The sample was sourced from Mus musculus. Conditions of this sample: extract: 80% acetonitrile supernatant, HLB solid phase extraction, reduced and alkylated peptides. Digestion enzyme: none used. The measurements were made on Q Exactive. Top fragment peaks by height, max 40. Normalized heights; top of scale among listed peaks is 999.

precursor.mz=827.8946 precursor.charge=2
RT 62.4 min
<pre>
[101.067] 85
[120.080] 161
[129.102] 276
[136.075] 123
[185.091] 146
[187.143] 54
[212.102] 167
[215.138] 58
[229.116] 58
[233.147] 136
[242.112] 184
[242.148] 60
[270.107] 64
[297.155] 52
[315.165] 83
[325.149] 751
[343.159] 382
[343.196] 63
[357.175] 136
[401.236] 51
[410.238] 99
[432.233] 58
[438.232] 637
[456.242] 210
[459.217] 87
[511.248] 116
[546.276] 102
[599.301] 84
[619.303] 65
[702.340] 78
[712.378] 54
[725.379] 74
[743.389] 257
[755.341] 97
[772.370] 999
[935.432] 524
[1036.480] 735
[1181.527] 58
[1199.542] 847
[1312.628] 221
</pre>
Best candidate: [Acetyl]-AAGTLYTYPENWRA (0.99)
PTMs: acetylation on the N-terminus
Bond coverage: 9 of 13
Organism: Mus musculus
Measured neutral mass: 1653.775 Da
Residues the ladder does not order: A1-A2, P9-E10, W12-A14
Ion assignments: 772.370 -> y6; 1199.542 -> y9; 325.149 -> b4-18; 1036.480 -> y8; 438.232 -> b5-18; 935.432 -> y7; 343.159 -> b4; 1312.628 -> y10; 456.242 -> b5; 242.112 -> b3; 185.091 -> b2; 136.075 -> immonium Y; 546.276 -> y4; 755.341 -> y6-17; 459.217 -> y7-18^2; 315.165 -> a4; 702.340 -> b7-18; 619.303 -> b6; 343.196 -> internal-AGTL; 432.233 -> y3; 1181.527 -> y9-18; 215.138 -> internal-TL; 187.143 -> internal-TL-28